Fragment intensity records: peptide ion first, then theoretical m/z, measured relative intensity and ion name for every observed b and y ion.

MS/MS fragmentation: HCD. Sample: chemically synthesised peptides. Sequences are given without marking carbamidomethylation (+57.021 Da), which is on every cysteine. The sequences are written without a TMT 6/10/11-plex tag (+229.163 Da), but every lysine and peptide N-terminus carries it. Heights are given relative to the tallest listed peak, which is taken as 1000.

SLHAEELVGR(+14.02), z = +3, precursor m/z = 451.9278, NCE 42
189.135=790 (y1)
246.156=120 (y2)
284.176=420 (b3++)
317.202=600 (b1)
319.695=60 (b4++)
345.224=110 (y3)
384.216=50 (b5++)
430.286=1000 (b2)
448.737=40 (b6++)
458.309=150 (y4)
567.345=100 (b3)
587.351=120 (y5)
716.394=80 (y6)
767.425=10 (b5)
787.431=70 (y7)
896.468=40 (b6)
1009.552=10 (b7)

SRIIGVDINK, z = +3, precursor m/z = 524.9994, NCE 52
237.155=1000 (b2++)
293.697=73 (b3++)
317.202=327 (b1)
350.239=55 (b4++)
376.276=600 (y1)
378.750=200 (b5++)
428.284=563 (b6++)
473.303=455 (b2)
485.798=709 (b7++)
490.319=673 (y2)
586.387=73 (b3)
603.403=182 (y3)
699.471=55 (b4)
718.430=91 (y4)
756.493=146 (b5)
817.498=36 (y5)
855.561=36 (b6)
874.520=36 (y6)
970.588=218 (b7)
1197.715=18 (b9)

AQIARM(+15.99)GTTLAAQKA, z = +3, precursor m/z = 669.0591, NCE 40
301.207=648 (b1)
385.248=297 (b5++)
429.266=648 (b2)
447.313=648 (y2)
542.350=595 (b3)
575.371=622 (y3)
588.324=108 (b9++)
613.387=784 (b4)
646.409=1000 (y4)
717.446=946 (y5)
830.530=324 (y6)
916.524=108 (b6)
931.577=297 (y7)
1089.646=243 (y9)

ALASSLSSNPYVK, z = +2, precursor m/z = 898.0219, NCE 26
301.207=270 (b1)
376.276=1000 (y1)
414.291=360 (b2)
475.344=260 (y2)
485.328=360 (b3)
572.361=270 (b4)
659.393=190 (b5)
735.460=770 (y4)
772.477=270 (b6)
849.503=120 (y5)
859.509=190 (b7)
936.535=200 (y6)
946.541=110 (b8)
1023.567=330 (y7)
1060.584=440 (b9)
1136.651=110 (y8)
1223.683=120 (y9)
1310.715=170 (y10)
1320.700=60 (b11)
1381.752=140 (y11)
1419.768=170 (b12)
1494.837=70 (y12)

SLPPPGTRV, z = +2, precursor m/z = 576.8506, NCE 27
274.187=20 (y2)
317.202=260 (b1)
362.211=30 (y7++)
430.286=1000 (b2)
518.311=320 (b8++)
529.309=20 (y5)
626.362=100 (y6)
723.415=820 (y7)
778.466=40 (b6)
836.499=100 (y8)
879.514=30 (b7)

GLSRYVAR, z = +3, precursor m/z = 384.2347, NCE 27
173.116=40 (y3++)
175.119=660 (y1)
246.156=500 (y2)
254.648=110 (y4++)
287.192=140 (b1)
322.208=790 (b4++)
332.698=40 (y5++)
345.224=620 (y3)
376.214=70 (y6++)
400.276=550 (b2)
403.740=200 (b5++)
432.756=50 (y7++)
453.274=500 (b6++)
487.308=260 (b3)
488.793=1000 (b7++)
508.288=930 (y4)

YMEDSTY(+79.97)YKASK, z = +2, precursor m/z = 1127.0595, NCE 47
376.276=260 (y1)
393.234=1000 (b1)
463.308=250 (y2)
524.274=290 (b2)
534.345=240 (y3)
653.317=210 (b3)
768.344=480 (b4)
855.376=140 (b5)
891.603=60 (y4)
939.425=20 (b11++)
956.423=90 (b6)
1054.666=40 (y5)

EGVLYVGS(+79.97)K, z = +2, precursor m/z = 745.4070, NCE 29
359.213=410 (b1)
376.276=1000 (y1)
416.234=250 (b2)
515.303=750 (b3)
543.274=50 (y2)
600.296=70 (y3)
628.387=730 (b4)
699.364=80 (y4)
791.450=560 (b5)
890.518=410 (b6)
947.540=80 (b7)
1131.601=60 (y8)

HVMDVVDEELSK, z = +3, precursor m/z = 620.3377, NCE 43
184.118=10 (b1++)
233.652=60 (b2++)
299.173=40 (b3++)
356.686=980 (b4++)
367.229=490 (b1)
376.276=380 (y1)
406.220=120 (b5++)
455.755=20 (b6++)
463.308=860 (y2)
466.298=410 (b2)
513.268=60 (b7++)
576.392=320 (y3)
597.338=130 (b3)
705.434=100 (y4)
712.365=1000 (b4)
811.433=270 (b5)
834.477=40 (y5)
910.502=50 (b6)
949.504=60 (y6)
1025.529=80 (b7)
1154.571=20 (b8)